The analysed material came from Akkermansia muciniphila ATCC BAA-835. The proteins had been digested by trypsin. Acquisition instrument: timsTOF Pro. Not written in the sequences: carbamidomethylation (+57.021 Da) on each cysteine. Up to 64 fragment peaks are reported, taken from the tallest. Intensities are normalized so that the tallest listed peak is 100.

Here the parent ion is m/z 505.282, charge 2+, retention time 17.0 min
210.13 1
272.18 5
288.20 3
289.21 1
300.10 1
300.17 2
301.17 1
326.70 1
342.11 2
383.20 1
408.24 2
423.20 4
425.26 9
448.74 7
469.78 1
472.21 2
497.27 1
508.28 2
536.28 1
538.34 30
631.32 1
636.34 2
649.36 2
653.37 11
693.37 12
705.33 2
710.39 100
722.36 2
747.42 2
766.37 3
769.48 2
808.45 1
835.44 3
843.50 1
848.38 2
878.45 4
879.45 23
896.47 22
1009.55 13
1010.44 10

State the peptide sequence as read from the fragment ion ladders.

The precursor, m/z 505.282 with charge state 2+, has neutral mass 1008.549 Da.

y-ion ladder, read starting at the C-terminus, from H2O plus a proton (19.018):
y2 288.20: +269.18 = tentatively L/I + R, order unknown
y3 425.26: +137.06 = H
y4 538.34: +113.08 = L/I
y5 653.37: +115.03 = D
y6 710.39: +57.02 = G
y7 896.47: +186.08 = W
Delta mass, final y ion to intact peptide (MH+): 113.09 = L/I

b series, N-terminal end first, starting from the mass of a proton (1.007):
b2 300.17: +299.16 = tentatively L/I + W, order unknown
b4 472.21: +172.04 = tentatively D + G, order unknown
b6 722.36: +250.15 = tentatively H + L/I, order unknown
b7 835.44: +113.08 = L/I
From the final b ion to the full peptide (MH+, water subtracted): 156.11 = R

The sequence assigned to this spectrum is LWGDLHLR, and its computed mass is 1008.550 Da. The steps do not tell L from I, so the letters chosen there are not shown by the ladders.

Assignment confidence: almost certain
Assignments: [(272.18, "a2+"), (288.20, "y2+"), (300.17, "b2+"), (408.24, "y3-NH3+"), (423.20, "int GDLH"), (425.26, "y3+"), (448.74, "y7++"), (472.21, "b4+"), (538.34, "y4+"), (636.34, "y5-NH3+"), (653.37, "y5+"), (693.37, "y6-NH3+"), (710.39, "y6+"), (722.36, "b6+"), (835.44, "b7+"), (879.45, "y7-NH3+"), (896.47, "y7+"), (1009.55, "p+")]